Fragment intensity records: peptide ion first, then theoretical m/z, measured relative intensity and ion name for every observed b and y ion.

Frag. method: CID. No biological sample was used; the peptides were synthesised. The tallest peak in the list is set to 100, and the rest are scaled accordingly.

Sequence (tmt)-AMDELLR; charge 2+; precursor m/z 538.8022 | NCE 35
175.119: 19 "y1";
288.203: 3 "y2";
301.207: 11 "b1";
401.287: 34 "y3";
432.248: 14 "b2";
547.275: 100 "b3";
645.357: 7 "y5";
676.317: 55 "b4";
776.397: 13 "y6";
789.401: 59 "b5";
902.485: 38 "b6"

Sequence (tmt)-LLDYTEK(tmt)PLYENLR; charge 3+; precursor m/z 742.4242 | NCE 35
288.203: 1 "y2";
343.254: 13 "b1";
402.246: 14 "y3";
456.338: 8 "b2";
531.289: 4 "y4";
571.365: 89 "b3";
631.377: 54 "y8++";
661.392: 59 "b7++";
694.352: 6 "y5";
695.898: 6 "y9++";
709.918: 5 "b8++";
734.429: 4 "b4";
746.422: 1 "y10++";
807.436: 4 "y6";
827.954: 100 "y11++";
835.476: 5 "b5";
847.992: 15 "b10++";
885.467: 12 "y12++";
904.489: 41 "y7";
912.513: 19 "b11++";
942.009: 38 "y13++";
964.519: 17 "b6";
969.535: 32 "b12++";
1026.077: 30 "b13++";
1261.747: 2 "y8";
1321.777: 2 "b7"

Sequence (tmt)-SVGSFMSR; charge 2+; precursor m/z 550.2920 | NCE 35
175.119: 26 "y1";
262.151: 4 "y2";
314.150: 4 "y5++";
317.202: 31 "b1";
393.191: 5 "y3";
416.271: 21 "b2";
473.292: 18 "b3";
540.260: 13 "y4";
560.324: 30 "b4";
627.292: 10 "y5";
684.313: 64 "y6";
707.393: 100 "b5";
783.382: 45 "y7";
838.433: 90 "b6";
925.465: 63 "b7"

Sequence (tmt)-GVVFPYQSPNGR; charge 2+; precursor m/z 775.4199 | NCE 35
287.192: 18 "b1";
329.667: 1 "y6++";
386.260: 47 "b2";
443.236: 7 "y4";
485.328: 68 "b3";
530.268: 10 "y5";
632.397: 71 "b4";
658.327: 6 "y6";
729.450: 6 "b5";
821.390: 9 "y7";
892.513: 12 "b6";
918.443: 100 "y8";
1020.572: 21 "b7";
1065.511: 53 "y9";
1107.604: 21 "b8";
1164.580: 41 "y10";
1263.648: 6 "y11";
1375.721: 6 "b11"

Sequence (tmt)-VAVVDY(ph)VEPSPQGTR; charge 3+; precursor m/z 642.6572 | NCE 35
231.127: 2 "y4++";
276.167: 1 "y2";
279.653: 8 "y5++";
323.169: 1 "y6++";
329.239: 2 "b1";
333.188: 7 "y3";
371.696: 68 "y7++";
400.276: 5 "b2";
436.217: 12 "y8++";
461.247: 5 "y4";
485.751: 5 "y9++";
499.344: 8 "b3";
558.299: 33 "y5";
598.413: 27 "b4";
607.266: 17 "y10++";
645.331: 1 "y6";
664.780: 3 "y11++";
713.440: 8 "b5";
714.314: 5 "y12++";
742.384: 100 "y7";
799.367: 2 "y14++";
871.427: 23 "y8";
956.469: 35 "b6";
970.495: 2 "y9";
1055.538: 15 "b7";
1184.580: 42 "b8";
1368.665: 2 "b10"

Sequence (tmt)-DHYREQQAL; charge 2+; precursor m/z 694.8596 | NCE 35
345.197: 72 "b1";
401.214: 6 "b4++";
454.235: 6 "y7++";
459.256: 2 "y4";
465.735: 14 "b5++";
482.256: 15 "b2";
529.764: 32 "b6++";
593.794: 69 "b7++";
629.312: 90 "b8++";
645.319: 14 "b3";
744.400: 12 "y6";
801.421: 5 "b4";
907.463: 16 "y7";
930.463: 9 "b5";
1044.522: 100 "y8";
1058.522: 7 "b6";
1186.580: 2 "b7"

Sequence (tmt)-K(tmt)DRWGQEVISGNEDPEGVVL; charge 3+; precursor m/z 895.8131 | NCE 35
351.731: 2 "b2++";
613.356: 8 "y6";
615.361: 1 "b6++";
679.883: 4 "b7++";
702.455: 1 "b2";
728.383: 1 "y7";
729.417: 6 "b8++";
785.959: 76 "b9++";
829.475: 3 "b10++";
857.425: 2 "y8";
858.556: 1 "b3";
915.007: 2 "b12++";
979.528: 11 "b13++";
1028.490: 7 "y10";
1037.042: 100 "b14++";
1115.521: 1 "y11";
1150.090: 9 "b16++";
1178.600: 25 "b17++";
1228.606: 37 "y12";
1229.715: 10 "b6";
1277.669: 2 "b19++"

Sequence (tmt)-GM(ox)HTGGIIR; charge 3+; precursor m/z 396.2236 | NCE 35
175.119: 12 "y1";
287.192: 52 "b1";
288.203: 8 "y2";
308.692: 10 "y6++";
365.181: 5 "b5++";
377.222: 2 "y7++";
401.287: 2 "y3";
434.227: 8 "b2";
450.740: 8 "y8++";
458.309: 22 "y4";
506.776: 8 "b8++";
515.330: 100 "y5";
571.286: 18 "b3";
616.378: 35 "y6"

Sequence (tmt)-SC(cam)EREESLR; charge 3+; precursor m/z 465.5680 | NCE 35
175.119: 38 "y1";
288.203: 9 "y2";
317.202: 11 "b1";
375.235: 43 "y3";
381.692: 34 "b4++";
395.214: 89 "y6++";
446.213: 63 "b5++";
477.233: 28 "b2";
504.278: 40 "y4";
510.735: 68 "b6++";
539.751: 29 "y8++";
554.251: 92 "b7++";
606.275: 46 "b3";
610.793: 100 "b8++";
633.320: 54 "y5";
1107.494: 2 "b7"

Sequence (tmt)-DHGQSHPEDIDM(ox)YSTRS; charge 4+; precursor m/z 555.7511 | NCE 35
262.151: 1 "y2";
307.151: 4 "y5++";
345.197: 3 "b1";
363.199: 11 "y3";
373.179: 2 "b8+++";
380.668: 6 "y6++";
438.182: 5 "y7++";
446.217: 7 "b6++";
449.216: 2 "b10+++";
450.231: 43 "y4";
482.256: 3 "b2";
487.558: 27 "b11+++";
489.545: 2 "y12+++";
494.744: 2 "b7++";
518.556: 2 "y13+++";
536.570: 100 "b12+++";
580.249: 1 "y15+++";
590.925: 9 "b13+++";
613.294: 29 "y5";
616.778: 9 "b9++";
619.935: 15 "b14+++";
625.936: 3 "y16+++";
653.618: 2 "b15+++";
665.285: 5 "y11++";
667.336: 2 "b4";
673.320: 20 "b10++";
705.651: 6 "b16+++";
730.834: 54 "b11++";
754.368: 3 "b5";
760.329: 3 "y6";
804.352: 65 "b12++";
875.356: 2 "y7";
885.883: 3 "b13++"

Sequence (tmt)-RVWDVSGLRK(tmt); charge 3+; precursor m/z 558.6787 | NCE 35
376.276: 5 "y1";
386.271: 3 "b1";
393.727: 5 "b4++";
444.795: 100 "y6++";
515.288: 2 "b7++";
532.377: 2 "y2";
595.348: 2 "y8++";
645.461: 5 "y3";
649.880: 4 "b9++";
786.446: 32 "b4"

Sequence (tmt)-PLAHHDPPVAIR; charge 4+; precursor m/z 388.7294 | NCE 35
175.119: 2 "y1";
180.124: 2 "y3++";
278.184: 4 "y5++";
288.203: 9 "y2";
300.835: 32 "b6+++";
326.711: 22 "y6++";
327.223: 10 "b1";
333.185: 32 "b7+++";
359.240: 63 "y3";
365.536: 12 "b8+++";
371.537: 1 "y10+++";
393.235: 2 "b5++";
398.559: 9 "b9+++";
422.238: 5 "b10+++";
440.307: 1 "b2";
450.748: 42 "b6++";
458.309: 17 "y4";
499.274: 100 "b7++";
521.283: 2 "y9++";
555.361: 5 "y5";
556.802: 2 "y10++";
597.335: 13 "b9++";
648.403: 1 "b4";
652.414: 7 "y6"

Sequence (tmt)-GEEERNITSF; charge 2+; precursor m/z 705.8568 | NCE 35
253.118: 9 "y2";
287.192: 9 "b1";
354.166: 4 "y3";
416.234: 79 "b2";
433.722: 2 "y7++";
472.735: 51 "b6++";
498.243: 6 "y8++";
529.277: 30 "b7++";
545.277: 100 "b3";
562.765: 13 "y9++";
579.801: 47 "b8++";
623.317: 83 "b9++";
674.319: 94 "b4";
737.394: 47 "y6";
830.421: 11 "b5";
866.437: 98 "y7";
944.464: 4 "b6";
995.479: 28 "y8";
1057.548: 9 "b7";
1124.522: 9 "y9";
1158.595: 6 "b8"